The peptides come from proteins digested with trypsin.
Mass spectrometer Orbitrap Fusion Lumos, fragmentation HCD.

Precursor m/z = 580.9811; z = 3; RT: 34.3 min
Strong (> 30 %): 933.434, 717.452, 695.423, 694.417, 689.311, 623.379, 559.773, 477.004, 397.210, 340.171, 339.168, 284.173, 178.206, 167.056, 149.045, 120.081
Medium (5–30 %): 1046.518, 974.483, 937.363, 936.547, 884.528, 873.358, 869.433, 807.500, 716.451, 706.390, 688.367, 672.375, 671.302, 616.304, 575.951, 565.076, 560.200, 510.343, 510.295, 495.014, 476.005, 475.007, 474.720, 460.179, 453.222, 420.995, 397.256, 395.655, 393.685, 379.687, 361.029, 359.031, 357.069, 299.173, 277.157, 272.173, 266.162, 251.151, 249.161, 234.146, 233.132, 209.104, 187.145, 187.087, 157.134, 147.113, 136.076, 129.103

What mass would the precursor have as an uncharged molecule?
The expression (m/z − 1.00728) × 3 evaluates to 1739.921 Da.

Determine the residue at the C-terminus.
K (lysine).

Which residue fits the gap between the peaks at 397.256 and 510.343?
The spacing comes out at 113.087. That corresponds to leucine or isoleucine (L/I), residue mass 113.084.

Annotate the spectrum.
mz,ion
147.113,y(1) +K
284.173,y(2) +H
397.256,y(3) +I
510.343,y(4) +I
695.423,y(6) +NA
689.311,b(6)
393.685,b(7)^2 +P
933.434,b(8) +F
1046.518,b(9) +I
616.304,b(11)^2 +NA
129.103,y(1)-H2O
266.162,y(2)-H2O
671.302,b(6)-H2O
869.433,b(8)-CH4SO
233.132,a(2)
299.173,internal INA
120.081,immonium F

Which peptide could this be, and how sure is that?
M[+15.9949]LFHGSPFINAIIHK, 0.99
Likely interfering peptide: AHM[+15.9949]GM[+15.9949]FTELAILYSK, 3+, precursor 581.95. Ions: b(2) 209.104, y(2) 234.146, y(3) 397.210, y(4) 510.295, b(5) 560.200, y(5) 623.379, y(6) 694.417, y(7) 807.500, y(8) 936.547, b(8) 937.363